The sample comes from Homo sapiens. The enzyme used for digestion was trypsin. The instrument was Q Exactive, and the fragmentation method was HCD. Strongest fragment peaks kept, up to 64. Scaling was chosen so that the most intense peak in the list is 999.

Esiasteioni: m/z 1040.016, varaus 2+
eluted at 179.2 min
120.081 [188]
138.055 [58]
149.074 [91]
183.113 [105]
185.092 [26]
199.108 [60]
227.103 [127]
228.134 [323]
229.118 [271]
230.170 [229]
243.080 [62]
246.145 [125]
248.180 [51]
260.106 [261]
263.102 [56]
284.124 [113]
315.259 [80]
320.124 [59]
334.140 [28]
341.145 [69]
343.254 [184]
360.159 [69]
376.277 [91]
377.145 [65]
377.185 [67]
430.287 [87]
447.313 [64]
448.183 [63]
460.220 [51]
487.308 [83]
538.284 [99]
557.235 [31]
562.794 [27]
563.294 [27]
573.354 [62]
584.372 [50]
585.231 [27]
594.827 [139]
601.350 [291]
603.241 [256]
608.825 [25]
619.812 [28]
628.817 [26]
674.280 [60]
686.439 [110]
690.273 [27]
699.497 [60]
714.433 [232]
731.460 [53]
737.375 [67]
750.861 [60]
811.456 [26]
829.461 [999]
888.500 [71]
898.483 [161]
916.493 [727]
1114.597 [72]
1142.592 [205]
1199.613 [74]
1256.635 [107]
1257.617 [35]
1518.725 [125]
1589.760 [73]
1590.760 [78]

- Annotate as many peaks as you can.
  829.461 [b6], 916.493 [b7], 228.134 [y2-H2O], 601.350 [b4], 229.118 [y2-NH3], 260.106 [int MQ], 603.241 [int PEGGFD], 714.433 [b5], 230.170 [cleaved tag], 1142.592 [b9], 120.081 [Imm-F], 343.254 [b1], 898.483 [b7-H2O], 227.103 [int PE], 246.145 [y2], 1518.725 [b13], 284.124 [int PEG], 686.439 [a5], 1256.635 [b11], 430.287 [b2], 487.308 [b3], 315.259 [a1], 1590.760 [b14+i], 1199.613 [b10], 1589.760 [b14], 1114.597 [a9], 888.500 [a7], 341.145 [int PEGG], 360.159 [y3-NH3], 377.185 [y3], 377.145 [int GGFD], 573.354 [a4], 199.108 [int PE-CO], 320.124 [int GFD], 263.102 [int FD], 334.140 [int FDA], 811.456 [b6-H2O], 185.092 [int SP]

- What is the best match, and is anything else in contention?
  [TMT6plex]-ISGNLDSPEGGFDAIMQV - high

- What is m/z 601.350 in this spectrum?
  You are looking at b4 at m/z 601.350, which corresponds to the first 4 residues (ISGN), charge 1+.

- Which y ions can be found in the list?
  y2 and y3.

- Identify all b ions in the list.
  b1, b2, b3, b4, b5, b6, b7, b9, b10, b11, b13 and b14.